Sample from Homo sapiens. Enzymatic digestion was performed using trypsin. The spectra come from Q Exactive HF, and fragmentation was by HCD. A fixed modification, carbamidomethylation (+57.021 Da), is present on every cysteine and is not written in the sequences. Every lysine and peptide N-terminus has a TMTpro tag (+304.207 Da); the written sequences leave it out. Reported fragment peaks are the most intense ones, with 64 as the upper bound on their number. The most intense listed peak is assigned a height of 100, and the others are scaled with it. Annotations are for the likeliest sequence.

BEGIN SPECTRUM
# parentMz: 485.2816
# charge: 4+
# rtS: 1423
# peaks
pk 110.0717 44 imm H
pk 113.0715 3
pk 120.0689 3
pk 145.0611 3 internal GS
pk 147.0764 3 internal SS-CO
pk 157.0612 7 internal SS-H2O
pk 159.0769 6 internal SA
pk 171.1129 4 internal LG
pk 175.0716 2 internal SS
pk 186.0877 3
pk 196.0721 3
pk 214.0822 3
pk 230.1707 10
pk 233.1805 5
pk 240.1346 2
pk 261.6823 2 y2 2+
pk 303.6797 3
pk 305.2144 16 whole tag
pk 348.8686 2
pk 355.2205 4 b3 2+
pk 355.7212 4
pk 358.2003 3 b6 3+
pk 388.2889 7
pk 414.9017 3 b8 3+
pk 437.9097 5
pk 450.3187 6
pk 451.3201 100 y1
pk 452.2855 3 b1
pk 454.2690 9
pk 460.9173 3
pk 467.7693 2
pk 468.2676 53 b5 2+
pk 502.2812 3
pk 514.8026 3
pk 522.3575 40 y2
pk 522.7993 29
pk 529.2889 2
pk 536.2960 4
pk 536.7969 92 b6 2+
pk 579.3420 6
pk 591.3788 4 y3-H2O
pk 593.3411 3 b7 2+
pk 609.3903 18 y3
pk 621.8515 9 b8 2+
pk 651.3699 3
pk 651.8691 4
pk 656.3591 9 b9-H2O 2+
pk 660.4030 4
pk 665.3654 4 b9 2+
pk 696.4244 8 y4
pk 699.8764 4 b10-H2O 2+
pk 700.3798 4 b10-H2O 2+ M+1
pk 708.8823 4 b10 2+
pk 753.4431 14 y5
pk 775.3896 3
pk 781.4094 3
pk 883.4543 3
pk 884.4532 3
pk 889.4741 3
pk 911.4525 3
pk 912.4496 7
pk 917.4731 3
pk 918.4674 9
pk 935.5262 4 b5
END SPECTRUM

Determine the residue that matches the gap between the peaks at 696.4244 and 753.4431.
The gap equals 57.0187 and corresponds to glycine (G), which has a residue mass of 57.0215.

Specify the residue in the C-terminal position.
Lysine [K].

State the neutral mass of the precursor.
First m/z − 1.00728, then × 4: 1937.097 Da.

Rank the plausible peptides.
FTRPEHLGSSAK
ID confidence: 99%

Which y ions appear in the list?
y1, y2, y3, y4 and y5.